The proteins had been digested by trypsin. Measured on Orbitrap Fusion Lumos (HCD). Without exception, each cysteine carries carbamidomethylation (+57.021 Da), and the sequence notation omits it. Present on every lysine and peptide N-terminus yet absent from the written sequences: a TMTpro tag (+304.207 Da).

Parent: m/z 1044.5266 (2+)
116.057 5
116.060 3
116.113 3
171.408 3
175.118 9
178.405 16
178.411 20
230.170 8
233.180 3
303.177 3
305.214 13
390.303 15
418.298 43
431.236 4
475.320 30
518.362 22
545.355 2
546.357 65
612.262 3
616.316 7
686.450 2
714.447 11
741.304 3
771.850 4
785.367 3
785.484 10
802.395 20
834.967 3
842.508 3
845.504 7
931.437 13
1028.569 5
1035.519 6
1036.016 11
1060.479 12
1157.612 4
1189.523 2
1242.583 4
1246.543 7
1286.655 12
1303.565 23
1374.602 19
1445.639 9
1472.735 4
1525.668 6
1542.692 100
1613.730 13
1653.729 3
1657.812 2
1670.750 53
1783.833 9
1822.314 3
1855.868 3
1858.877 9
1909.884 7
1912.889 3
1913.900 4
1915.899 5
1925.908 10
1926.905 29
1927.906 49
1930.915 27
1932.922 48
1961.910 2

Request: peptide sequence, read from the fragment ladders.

The precursor has m/z 1044.5266 and charge 2+, which gives a neutral mass of 2087.039 Da.

y-ion ladder, read starting at the C-terminus, from H2O plus a proton (19.018):
y1 175.118: +156.100 = R
y2 303.177: +128.059 = Q
y3 431.236: +128.059 = Q
y5 616.316: +185.080 = a mass that would fit A + N, or G + Q
y6 802.395: +186.079 = W
y7 931.437: +129.042 = E
y8 1060.479: +129.042 = E
y9 1189.523: +129.044 = E
y10 1246.543: +57.020 = G
y11 1303.565: +57.022 = G
y12 1374.602: +71.037 = A
y13 1445.639: +71.037 = A
y14 1542.692: +97.053 = P
y15 1613.730: +71.038 = A
y16 1670.750: +57.020 = G
MH+ - last y ion: 417.30 = L/I with the terminal +304.21

b ladder (N-terminus first), start = proton (1.007):
b1 418.298: +417.291 = L/I with the terminal +304.21
b2 475.320: +57.022 = G
b3 546.357: +71.037 = A
b5 714.447: +168.090 = a mass that would fit A + P
b6 785.484: +71.037 = A
b7 842.508: +57.024 = G
b? 1028.569: +186.061 = a mass that would fit W, or A + D, or E + G
b? 1157.612: +129.043 = E
b? 1286.655: +129.043 = E
b? 1472.735: +186.080 = W
b? 1657.812: +185.077 = a mass that would fit A + N, or G + Q
(MH+ - H2O) less the final b ion: 412.22 = residues left unassigned

That gives LGAPAAGGEEEW<185.077>QQR; these steps do not settle the rest. Any L could be I.

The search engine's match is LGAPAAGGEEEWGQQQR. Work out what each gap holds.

The gap of 185.077 is GQ, calculated 185.080.
The whole peptide comes to 2087.036 Da, against 2087.039 measured.

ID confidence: 99%
Marked peaks: [(1542.692, "y14"), (546.357, "b3"), (1670.750, "y16"), (418.298, "b1"), (475.320, "b2"), (1303.565, "y11"), (518.362, "a3"), (802.395, "y6"), (1374.602, "y12"), (390.303, "a1"), (1613.730, "y15"), (305.214, "whole tag"), (931.437, "y7"), (1060.479, "y8"), (1286.655, "b11"), (714.447, "b5"), (1036.016, "parent-NH3^2+"), (785.484, "b6"), (1445.639, "y13"), (175.118, "y1"), (616.316, "y5"), (1246.543, "y10"), (1035.519, "parent-H2O^2+"), (1525.668, "y14-NH3"), (1028.569, "b9"), (1157.612, "b10"), (771.850, "y14^2+"), (1472.735, "b12"), (431.236, "y3"), (303.177, "y2"), (842.508, "b7"), (785.367, "y6-NH3"), (1653.729, "y16-NH3"), (1189.523, "y9"), (686.450, "a5"), (1657.812, "b14")]